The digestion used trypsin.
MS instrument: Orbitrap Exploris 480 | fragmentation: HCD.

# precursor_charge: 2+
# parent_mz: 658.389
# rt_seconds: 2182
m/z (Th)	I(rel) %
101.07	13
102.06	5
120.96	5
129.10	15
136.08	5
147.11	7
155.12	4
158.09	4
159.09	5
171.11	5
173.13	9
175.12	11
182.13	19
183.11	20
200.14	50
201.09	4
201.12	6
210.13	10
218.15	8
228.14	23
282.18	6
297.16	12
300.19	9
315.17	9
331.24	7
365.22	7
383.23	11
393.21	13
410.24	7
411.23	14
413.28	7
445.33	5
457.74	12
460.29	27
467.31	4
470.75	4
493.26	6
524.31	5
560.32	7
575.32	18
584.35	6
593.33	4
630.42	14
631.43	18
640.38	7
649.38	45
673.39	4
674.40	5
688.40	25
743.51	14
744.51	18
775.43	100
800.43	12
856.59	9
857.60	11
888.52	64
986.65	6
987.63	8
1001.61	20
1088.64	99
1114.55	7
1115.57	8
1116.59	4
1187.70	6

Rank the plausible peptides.
#1 QVSLLSLDALTR	0.99

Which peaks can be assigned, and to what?
* 175.12 = y(1)
* 460.29 = y(4)
* 575.32 = y(5)
* 688.40 = y(6)
* 775.43 = y(7)
* 888.52 = y(8)
* 1001.61 = y(9)
* 1088.64 = y(10)
* 1187.70 = y(11)
* 228.14 = b(2)
* 315.17 = b(3)
* 158.09 = y(1)-NH3
* 210.13 = b(2)-H2O
* 297.16 = b(3)-H2O
* 410.24 = b(4)-H2O
* 411.23 = b(4)-NH3
* 524.31 = b(5)-NH3
* 101.07 = a(1)
* 200.14 = a(2)
* 649.38 = precursor-H2O++
* 173.13 = int SL-CO
* 183.11 = int SL-H2O
* 201.12 = int SL
* 282.18 = int VSL-H2O
* 300.19 = int VSL
* 413.28 = int VSLL
Likely interfering peptide: LGDKVASQNAEILSVLLAK (3+, m/z 657.05): y(1) 147.11, b(2) 171.11, y(2) 218.15, y(3) 331.24, b(6) 584.35, y(6) 630.42, y(7) 743.51, y(8) 856.59